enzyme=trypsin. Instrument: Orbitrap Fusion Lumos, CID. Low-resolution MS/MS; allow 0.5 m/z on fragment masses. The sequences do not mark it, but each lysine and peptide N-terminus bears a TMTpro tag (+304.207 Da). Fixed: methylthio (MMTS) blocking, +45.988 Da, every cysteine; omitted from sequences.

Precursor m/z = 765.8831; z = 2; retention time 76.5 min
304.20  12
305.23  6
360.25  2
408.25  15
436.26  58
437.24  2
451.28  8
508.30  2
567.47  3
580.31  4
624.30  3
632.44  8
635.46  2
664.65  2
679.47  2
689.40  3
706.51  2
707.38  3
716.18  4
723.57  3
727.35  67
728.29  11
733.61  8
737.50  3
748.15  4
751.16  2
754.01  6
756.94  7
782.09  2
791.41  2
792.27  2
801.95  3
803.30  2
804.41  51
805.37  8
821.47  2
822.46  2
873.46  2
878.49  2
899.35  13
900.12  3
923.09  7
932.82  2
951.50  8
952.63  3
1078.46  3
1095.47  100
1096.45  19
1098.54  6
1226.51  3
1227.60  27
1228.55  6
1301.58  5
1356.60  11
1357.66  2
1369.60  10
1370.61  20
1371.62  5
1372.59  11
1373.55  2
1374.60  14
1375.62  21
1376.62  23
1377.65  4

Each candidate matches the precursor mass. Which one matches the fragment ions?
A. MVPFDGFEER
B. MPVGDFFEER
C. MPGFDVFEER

B, sequence MPVGDFFEER. Matches among the b and y ions: 10 for A, 13 for B and 10 for C.

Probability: 99%
Interpreted peaks: 304.20 y2; 580.31 y4; 727.35 y5; 899.35 y7; 1095.47 y9; 436.26 b1; 632.44 b3; 689.40 b4; 804.41 b5; 951.50 b6; 1098.54 b7; 1227.60 b8; 1356.60 b9; 1078.46 y9-NH3; 408.25 a1; 756.94 parent-H2O++; 437.24 b1 M+1; 728.29 y5 M+1; 805.37 b5 M+1; 952.63 b6 M+1; 1096.45 y9 M+1; 1228.55 b8 M+1; 1357.66 b9 M+1